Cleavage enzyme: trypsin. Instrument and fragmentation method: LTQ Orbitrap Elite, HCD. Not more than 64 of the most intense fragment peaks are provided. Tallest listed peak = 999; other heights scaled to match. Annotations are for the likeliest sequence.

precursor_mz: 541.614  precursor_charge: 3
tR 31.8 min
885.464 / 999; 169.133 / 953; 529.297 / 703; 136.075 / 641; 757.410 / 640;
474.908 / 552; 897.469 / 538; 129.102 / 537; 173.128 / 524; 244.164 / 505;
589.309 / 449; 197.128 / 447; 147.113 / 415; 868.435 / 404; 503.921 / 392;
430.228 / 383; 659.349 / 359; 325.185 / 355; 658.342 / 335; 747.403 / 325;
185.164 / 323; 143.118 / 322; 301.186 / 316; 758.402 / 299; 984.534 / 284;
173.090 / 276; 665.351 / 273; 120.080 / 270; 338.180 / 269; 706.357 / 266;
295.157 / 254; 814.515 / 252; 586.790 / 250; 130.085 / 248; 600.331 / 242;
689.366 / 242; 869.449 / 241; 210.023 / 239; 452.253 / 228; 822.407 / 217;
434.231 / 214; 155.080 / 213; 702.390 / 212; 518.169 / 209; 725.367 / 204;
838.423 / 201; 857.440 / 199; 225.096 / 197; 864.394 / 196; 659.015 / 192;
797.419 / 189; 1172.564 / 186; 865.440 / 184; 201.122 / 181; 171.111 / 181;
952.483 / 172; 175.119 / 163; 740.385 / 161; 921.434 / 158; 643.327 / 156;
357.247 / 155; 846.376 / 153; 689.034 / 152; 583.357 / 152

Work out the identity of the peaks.
- y1, 147.113
- y4, 452.253
- y5, 589.309
- y5^2, 295.157
- y6, 702.390
- y7, 865.440
- y8, 952.483
- y10, 1172.564
- y10^2, 586.790
- y11^2, 643.327
- y12^3, 474.908
- y13^3, 503.921
- b2, 201.122
- b3, 338.180
- b8, 921.434
- y1-18, 129.102
- y1-17, 130.085
- b7-18, 740.385
- a2, 173.128
- imm. F, 120.080
- imm. Y, 136.075

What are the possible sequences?
ISHLGYSYIHGTFK [0.99]